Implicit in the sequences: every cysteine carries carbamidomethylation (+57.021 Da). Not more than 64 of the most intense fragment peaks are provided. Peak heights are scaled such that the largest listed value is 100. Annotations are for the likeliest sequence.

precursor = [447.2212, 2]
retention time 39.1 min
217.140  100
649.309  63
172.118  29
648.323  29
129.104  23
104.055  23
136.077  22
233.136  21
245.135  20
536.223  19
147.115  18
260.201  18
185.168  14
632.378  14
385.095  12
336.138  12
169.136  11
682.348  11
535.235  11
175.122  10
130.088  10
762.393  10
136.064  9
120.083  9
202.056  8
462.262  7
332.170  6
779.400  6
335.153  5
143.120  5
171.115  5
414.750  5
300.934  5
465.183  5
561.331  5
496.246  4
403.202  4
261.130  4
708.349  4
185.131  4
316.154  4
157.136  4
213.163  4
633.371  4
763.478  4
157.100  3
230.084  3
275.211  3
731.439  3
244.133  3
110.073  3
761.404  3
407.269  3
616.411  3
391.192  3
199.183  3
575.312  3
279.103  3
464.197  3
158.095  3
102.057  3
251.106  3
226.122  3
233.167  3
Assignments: none
Putative peptide: not identified

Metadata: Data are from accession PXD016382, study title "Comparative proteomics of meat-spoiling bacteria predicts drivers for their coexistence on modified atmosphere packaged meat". Protease for the digest: trypsin. Instrument: Q Exactive HF-X, HCD.